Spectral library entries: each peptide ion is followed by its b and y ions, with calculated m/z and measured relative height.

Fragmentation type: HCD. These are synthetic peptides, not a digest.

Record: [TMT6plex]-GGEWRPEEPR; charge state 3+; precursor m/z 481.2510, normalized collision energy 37
[175.119,25][y1] [272.172,100][y2] [287.192,2][b1] [314.158,7][y5^2+]
[344.213,7][b2] [392.209,2][y6^2+] [401.214,7][y3] [408.222,18][b5^2+]
[456.748,2][b6^2+] [473.256,53][b3] [485.249,31][y7^2+] [521.269,27][b7^2+]
[530.257,6][y4] [578.281,1][y9^2+] [585.791,37][b8^2+] [627.310,45][y5]
[634.317,5][b9^2+] [659.335,8][b4]

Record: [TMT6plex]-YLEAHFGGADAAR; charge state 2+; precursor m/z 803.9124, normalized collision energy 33
[175.119,59][y1] [246.156,27][y2] [317.193,100][y3] [393.234,55][b1]
[432.220,10][y4] [506.318,32][b2] [552.787,9][b8^2+] [588.306,10][b9^2+]
[617.300,30][y7] [635.360,58][b3] [645.819,35][b10^2+] [681.338,20][b11^2+]
[706.397,49][b4] [764.369,31][y8] [843.456,27][b5] [901.427,31][y9]
[972.465,30][y10] [1101.507,27][y11] [1214.591,33][y12] [1290.632,36][b10]

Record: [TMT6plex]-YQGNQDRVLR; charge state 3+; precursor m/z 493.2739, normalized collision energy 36
[175.119,100][y1] [272.190,38][y4^2+] [288.203,17][y2] [387.271,20][y3]
[393.234,23][b1] [479.265,15][y8^2+] [521.292,20][b2] [543.294,14][y9^2+]
[543.373,6][y4] [546.275,27][b7^2+] [578.314,28][b3] [652.351,26][b9^2+]
[692.357,19][b4] [935.442,15][b6]

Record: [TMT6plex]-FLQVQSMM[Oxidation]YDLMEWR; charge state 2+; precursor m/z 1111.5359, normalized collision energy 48
[175.119,47][y1] [361.198,58][y2] [377.239,100][b1] [490.241,6][y3]
[490.323,50][b2] [618.381,68][b3] [717.450,18][b4] [845.508,13][b5]
[932.540,8][b6] [1063.581,4][b7]

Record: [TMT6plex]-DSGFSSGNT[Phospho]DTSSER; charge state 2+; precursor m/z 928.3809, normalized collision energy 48
[175.119,100][y1] [304.162,11][y2] [345.197,86][b1] [391.194,10][y3]
[432.229,28][b2] [478.226,17][y4] [489.251,61][b3] [579.273,76][y5]
[636.319,42][b4] [694.300,12][y6] [723.351,28][b5] [867.405,11][b7]
[981.448,17][b8]

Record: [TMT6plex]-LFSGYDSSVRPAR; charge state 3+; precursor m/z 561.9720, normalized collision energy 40
[172.108,2][y3^2+] [175.119,58][y1] [246.156,3][y2] [250.159,2][y4^2+]
[299.693,5][y5^2+] [343.209,50][y3] [343.254,35][b1] [386.725,100][y7^2+]
[444.238,2][y8^2+] [490.323,23][b2] [499.310,4][y4] [525.770,3][y9^2+]
[554.281,3][y10^2+] [577.355,18][b3] [597.797,9][y11^2+] [634.376,55][b4]
[671.331,24][y12^2+] [685.410,2][y6] [772.442,5][y7] [797.440,12][b5]
[887.469,3][y8] [912.466,32][b6] [999.498,4][b7] [1086.531,4][b8]
[1107.554,2][y10] [1194.586,4][y11] [1341.655,2][y12]

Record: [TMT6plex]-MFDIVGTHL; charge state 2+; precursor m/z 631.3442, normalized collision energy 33
[269.161,100][y2] [361.211,10][b1] [370.208,11][y3] [427.230,20][y4]
[508.279,7][b2] [526.298,9][y5] [565.797,26][b8^2+] [623.306,73][b3]
[639.382,8][y6] [736.390,52][b4] [835.459,33][b5] [892.480,37][b6]
[901.478,2][y8] [993.528,50][b7]